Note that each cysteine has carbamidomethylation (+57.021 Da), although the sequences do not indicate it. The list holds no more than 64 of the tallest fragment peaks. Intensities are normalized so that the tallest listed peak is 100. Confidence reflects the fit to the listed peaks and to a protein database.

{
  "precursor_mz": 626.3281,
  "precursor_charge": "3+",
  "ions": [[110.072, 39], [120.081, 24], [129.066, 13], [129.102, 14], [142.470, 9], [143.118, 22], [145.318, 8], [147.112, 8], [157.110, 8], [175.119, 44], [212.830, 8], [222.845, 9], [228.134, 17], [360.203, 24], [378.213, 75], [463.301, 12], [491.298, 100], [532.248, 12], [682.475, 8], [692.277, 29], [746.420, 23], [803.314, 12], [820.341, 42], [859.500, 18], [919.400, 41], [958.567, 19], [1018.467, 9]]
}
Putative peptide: [+26.0157]-ITHIPTGIVVQCQNDR, probability 85%
Theoretical neutral mass: 1875.9625 Da | Bonds covered: 9 of 15 | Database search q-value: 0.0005 | Protein: Peptide chain release factor 2 (prfB, A0AAE5ZBJ8) | Protein positions: 265-280 | Protein's organism: Cupriavidus necator | Stretches of unproven order: I1-H3, P5-G7, Q13-D15
Explained peaks:
- immonium H, 110.07
- y1, 175.12
- int VQ, 228.13
- b3-H2O, 360.20
- b3, 378.21
- a4, 463.30
- b4, 491.30
- y4, 532.25
- y5, 692.28
- b7, 746.42
- y6-NH3, 803.31
- y6, 820.34
- b8, 859.50
- y7, 919.40
- b9, 958.57
- y8, 1018.47

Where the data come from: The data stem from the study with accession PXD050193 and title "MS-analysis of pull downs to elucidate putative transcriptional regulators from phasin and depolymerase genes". Biological source: Cupriavidus necator H16. Sample details: strain: Re2058/pCB113 (derived from H16); material: promoter pull-down eluate from crude protein extract; medium: mineral salts medium with canola oil and urea; treatment: promoter DNA pull-down. Peptides were produced with trypsin as the protease. Measured on Q Exactive HF. Fragment peaks have been charge-reduced to 1+ wherever their charge could be determined.